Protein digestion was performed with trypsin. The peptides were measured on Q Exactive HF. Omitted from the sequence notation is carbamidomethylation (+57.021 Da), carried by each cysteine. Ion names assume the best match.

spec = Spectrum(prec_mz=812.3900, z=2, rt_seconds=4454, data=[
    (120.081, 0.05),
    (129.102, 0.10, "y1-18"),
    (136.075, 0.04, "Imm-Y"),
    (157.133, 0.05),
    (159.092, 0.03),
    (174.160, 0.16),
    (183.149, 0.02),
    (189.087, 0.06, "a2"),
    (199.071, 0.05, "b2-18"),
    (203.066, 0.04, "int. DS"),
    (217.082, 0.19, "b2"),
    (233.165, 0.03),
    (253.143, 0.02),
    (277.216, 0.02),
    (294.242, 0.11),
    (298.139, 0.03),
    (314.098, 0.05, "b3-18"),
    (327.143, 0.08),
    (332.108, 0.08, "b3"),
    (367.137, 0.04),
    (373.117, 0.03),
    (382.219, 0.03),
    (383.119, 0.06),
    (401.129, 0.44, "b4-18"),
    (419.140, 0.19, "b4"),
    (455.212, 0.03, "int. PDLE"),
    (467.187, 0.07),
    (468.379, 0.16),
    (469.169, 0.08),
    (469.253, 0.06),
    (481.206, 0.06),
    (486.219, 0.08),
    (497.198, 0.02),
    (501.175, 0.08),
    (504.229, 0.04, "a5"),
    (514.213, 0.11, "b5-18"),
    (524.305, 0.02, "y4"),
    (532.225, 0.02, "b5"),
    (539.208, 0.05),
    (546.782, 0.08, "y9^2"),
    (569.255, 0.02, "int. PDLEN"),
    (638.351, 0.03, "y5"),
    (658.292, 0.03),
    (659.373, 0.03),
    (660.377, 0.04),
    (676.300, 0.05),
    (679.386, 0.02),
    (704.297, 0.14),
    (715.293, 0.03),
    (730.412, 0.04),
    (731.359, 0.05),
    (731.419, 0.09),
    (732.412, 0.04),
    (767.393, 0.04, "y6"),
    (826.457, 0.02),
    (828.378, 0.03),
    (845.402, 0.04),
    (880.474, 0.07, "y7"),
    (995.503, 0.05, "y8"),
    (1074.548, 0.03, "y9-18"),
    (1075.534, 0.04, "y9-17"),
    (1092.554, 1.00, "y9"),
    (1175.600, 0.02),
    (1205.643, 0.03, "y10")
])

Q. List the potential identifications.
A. DTDSIPDLENYLTK [99%]

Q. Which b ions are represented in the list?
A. b2, b3, b4 and b5.

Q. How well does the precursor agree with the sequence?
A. A theoretical m/z of 812.3910 puts the error at -1.3 ppm.

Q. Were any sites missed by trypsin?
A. No.